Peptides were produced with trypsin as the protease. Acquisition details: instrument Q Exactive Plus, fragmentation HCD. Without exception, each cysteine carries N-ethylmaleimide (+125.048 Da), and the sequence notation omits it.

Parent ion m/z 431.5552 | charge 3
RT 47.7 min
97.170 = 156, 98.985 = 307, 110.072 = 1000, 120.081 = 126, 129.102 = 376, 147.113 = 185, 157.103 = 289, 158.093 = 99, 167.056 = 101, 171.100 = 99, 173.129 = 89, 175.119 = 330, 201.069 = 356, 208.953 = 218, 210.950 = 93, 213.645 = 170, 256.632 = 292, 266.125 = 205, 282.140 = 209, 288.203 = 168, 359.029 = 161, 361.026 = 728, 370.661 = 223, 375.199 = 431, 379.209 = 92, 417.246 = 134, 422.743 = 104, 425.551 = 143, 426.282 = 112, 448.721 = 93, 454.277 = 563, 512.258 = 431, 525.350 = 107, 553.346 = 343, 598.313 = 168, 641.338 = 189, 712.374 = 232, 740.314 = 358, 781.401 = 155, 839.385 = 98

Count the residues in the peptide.
Residues: 10.

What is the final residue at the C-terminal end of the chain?
Arginine, i.e. R.

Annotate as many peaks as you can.
175.119 = y1; 375.199 = y3; 512.258 = y4; 256.632 = y4++; 740.314 = y5; 370.661 = y5++; 839.385 = y6; 171.100 = b3++; 454.277 = b4; 553.346 = b5; 781.401 = b6; 158.093 = y1-NH3; 426.282 = a4; 525.350 = a5; 425.551 = parent-H2O+++; 110.072 = imm(H)

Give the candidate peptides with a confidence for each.
RSPIVCHAER (very high)

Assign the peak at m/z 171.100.
The ion b3++ gives the peak at m/z 171.100; it corresponds to the first 3 residues (RSP), charge 2+.

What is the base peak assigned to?
For m/z 110.072, the assignment is imm(H): the immonium ion of histidine.

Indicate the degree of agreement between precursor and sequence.
Calc. m/z 431.5558, error -1.4 ppm.

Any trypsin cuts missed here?
1, on the C-terminal side of R1.